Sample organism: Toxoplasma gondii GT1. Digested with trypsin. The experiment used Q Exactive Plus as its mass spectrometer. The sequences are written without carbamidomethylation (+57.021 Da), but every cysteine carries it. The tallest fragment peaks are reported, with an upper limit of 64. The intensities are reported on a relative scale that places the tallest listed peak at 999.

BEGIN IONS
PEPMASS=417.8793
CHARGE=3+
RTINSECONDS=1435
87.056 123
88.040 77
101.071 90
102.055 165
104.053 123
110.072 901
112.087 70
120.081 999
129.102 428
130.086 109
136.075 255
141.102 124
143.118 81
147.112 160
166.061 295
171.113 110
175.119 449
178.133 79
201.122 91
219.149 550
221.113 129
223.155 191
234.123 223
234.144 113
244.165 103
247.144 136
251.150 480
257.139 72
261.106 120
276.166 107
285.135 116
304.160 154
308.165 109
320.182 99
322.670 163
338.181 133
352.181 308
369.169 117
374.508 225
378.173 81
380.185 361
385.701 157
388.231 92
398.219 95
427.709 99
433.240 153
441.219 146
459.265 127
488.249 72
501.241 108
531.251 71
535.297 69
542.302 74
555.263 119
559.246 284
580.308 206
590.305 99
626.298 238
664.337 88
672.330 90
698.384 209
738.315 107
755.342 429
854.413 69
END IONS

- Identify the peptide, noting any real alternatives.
  LHFVEANHER
Assignment confidence: secure, 99%

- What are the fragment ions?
  175.119 = y1 +R, 304.160 = y2 +E, 441.219 = y3 +H, 221.113 = y3^2, 555.263 = y4 +N, 626.298 = y5 +A, 755.342 = y6 +E, 378.173 = y6^2, 854.413 = y7 +V, 427.709 = y7^2, 501.241 = y8^2 +F, 380.185 = y9^3 +H, 251.150 = b2 +LH, 398.219 = b3 +F, 738.315 = y6-NH3, 369.169 = y6-H2O^2, 223.155 = a2, 219.149 = int. FV-CO, 247.144 = int. FV, 257.139 = int. HF-CO, 285.135 = int. HF, 87.056 = N immonium, 102.055 = E immonium, 110.072 = H immonium, 112.087 = R-NH3 immonium, 120.081 = F immonium